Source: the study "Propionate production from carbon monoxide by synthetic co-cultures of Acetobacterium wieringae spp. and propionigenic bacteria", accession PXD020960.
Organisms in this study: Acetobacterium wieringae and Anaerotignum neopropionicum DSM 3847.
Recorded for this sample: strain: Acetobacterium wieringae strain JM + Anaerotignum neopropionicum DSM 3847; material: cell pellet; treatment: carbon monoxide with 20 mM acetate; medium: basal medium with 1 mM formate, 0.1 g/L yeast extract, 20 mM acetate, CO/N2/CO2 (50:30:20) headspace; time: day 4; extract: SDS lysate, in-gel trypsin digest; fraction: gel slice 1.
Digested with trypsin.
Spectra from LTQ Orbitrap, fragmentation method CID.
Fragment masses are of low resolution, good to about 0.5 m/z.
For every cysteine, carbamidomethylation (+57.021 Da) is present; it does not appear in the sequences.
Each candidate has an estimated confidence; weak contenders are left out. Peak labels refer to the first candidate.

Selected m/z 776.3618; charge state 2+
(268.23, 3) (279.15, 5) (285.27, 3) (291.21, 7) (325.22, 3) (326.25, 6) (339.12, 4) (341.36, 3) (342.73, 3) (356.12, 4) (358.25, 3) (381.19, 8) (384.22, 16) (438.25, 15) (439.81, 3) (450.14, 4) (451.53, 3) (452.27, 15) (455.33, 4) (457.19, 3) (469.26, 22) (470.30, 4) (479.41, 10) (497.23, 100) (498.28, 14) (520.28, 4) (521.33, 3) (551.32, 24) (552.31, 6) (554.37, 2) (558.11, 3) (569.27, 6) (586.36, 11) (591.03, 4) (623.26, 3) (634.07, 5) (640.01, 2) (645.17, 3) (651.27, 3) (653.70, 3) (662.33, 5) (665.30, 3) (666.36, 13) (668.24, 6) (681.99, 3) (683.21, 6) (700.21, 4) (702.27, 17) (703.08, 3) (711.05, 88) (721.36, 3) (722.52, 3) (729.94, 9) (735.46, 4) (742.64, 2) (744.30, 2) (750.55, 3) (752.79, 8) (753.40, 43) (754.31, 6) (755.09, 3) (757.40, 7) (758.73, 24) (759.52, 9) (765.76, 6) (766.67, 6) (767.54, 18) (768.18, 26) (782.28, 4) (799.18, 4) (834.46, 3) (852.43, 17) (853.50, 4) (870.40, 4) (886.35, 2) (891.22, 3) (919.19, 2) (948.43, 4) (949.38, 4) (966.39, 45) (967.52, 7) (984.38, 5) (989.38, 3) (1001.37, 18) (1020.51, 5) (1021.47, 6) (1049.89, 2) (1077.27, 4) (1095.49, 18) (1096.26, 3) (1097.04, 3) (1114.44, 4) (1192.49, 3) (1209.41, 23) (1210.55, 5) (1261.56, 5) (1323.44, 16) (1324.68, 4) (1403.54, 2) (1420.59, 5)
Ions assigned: 291.21: y3 | 438.25: y4 | 551.32: y5 | 666.36: y6 | 753.40: y7 | 852.43: y8 | 966.39: y9 | 1095.49: y10 | 1209.41: y11 | 1323.44: y12 | 662.33: y12^2 | 1420.59: y13 | 711.05: y13^2 | 457.19: b4 | 586.36: b5 | 700.21: b6 | 886.35: b8 | 1001.37: b9 | 1114.44: b10 | 1261.56: b11 | 834.46: y8-H2O | 948.43: y9-H2O | 1192.49: y11-NH3 | 569.27: b5-NH3 | 683.21: b6-NH3 | 782.28: b7-NH3 | 984.38: b9-NH3 | 767.54: parent-H2O^2 | 768.18: parent-NH3^2 | 552.31: y5 isotope | 754.31: y7 isotope | 853.50: y8 isotope | 967.52: y9 isotope | 1210.55: y11 isotope
ID: MPNNENVSDLFGSK
Estimated confidence: 99%
Modified residues: none | Calculated mass: 1550.7035 Da | Error: +3.6 ppm | Bond coverage: 11 of 13 | Residues the ladder does not order: G12-K14